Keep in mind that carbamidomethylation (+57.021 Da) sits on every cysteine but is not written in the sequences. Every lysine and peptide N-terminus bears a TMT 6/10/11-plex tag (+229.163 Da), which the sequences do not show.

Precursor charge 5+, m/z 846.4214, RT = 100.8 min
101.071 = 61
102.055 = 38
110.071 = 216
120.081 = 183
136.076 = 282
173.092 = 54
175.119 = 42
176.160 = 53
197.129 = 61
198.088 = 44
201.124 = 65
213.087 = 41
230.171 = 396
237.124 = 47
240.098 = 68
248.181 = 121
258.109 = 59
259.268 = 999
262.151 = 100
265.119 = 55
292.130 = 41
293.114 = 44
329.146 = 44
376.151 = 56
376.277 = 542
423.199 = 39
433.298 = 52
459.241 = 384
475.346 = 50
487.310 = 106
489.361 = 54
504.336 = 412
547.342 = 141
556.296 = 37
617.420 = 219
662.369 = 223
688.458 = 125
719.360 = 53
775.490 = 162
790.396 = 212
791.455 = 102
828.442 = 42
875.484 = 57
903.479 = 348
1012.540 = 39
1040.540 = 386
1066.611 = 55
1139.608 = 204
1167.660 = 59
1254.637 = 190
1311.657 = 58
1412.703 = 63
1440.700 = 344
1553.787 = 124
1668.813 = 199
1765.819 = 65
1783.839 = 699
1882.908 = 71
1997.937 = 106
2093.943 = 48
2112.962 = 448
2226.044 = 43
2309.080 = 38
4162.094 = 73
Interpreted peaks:
376.28,y1 +K
504.34,y2 +Q
617.42,y3 +I
688.46,y4 +A
775.49,y5 +S
1066.61,y7 +YQ
1167.66,y8 +T
459.24,b2 +ND
556.30,b3 +P
719.36,b4 +Y
790.40,b5 +A
903.48,b6 +L
1040.54,b7 +H
1139.61,b8 +V
1254.64,b9 +N[+0.9840]
1311.66,b10 +G
1440.70,b11 +E
1553.79,b12 +I
1668.81,b13 +D
1783.84,b14 +D
1882.91,b15 +V
1997.94,b16 +D
2112.96,b17 +D
2226.04,b18 +I
487.31,y2-NH3
1765.82,b14-H2O
2309.08,b19-H2O
875.48,a6
1012.54,a7
1412.70,a11
173.09,int(TA)
213.09,int(DP)
237.12,int(TY-CO)
240.10,int(EQ-H2O)
258.11,int(EQ)
265.12,int(TY)
292.13,int(YQ)
293.11,int(YE)
329.15,int(AEQ)
376.15,int(DPY)
101.07,immonium Q
102.06,immonium E
110.07,immonium H
136.08,immonium Y
230.17,cleaved tag
Sequence: NDPYALHVN[+0.9840]GEIDDVDDITAEQLYETYQSAIQK via the M+1 peak
Confidence: 0.90
Modified residues: deamidation on N9
Monoisotopic mass: 4226.0585 Da
Matched intensity: 75%
Protein: Probable inactive metalloprotease YmfF (ymfF, O31764)
Protein positions: 168-200
Residues whose order the peaks leave open: N1-D2, T19-E25, Y27-Q28

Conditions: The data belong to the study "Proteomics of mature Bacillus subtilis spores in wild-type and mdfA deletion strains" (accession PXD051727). Material from Bacillus subtilis PY79 was analysed. Recorded for this sample: strain: PY79; material: mature spores; extract: high pH reversed-phase peptide fraction; fraction: 4. The proteins underwent trypsin digestion. Acquired on Orbitrap Fusion.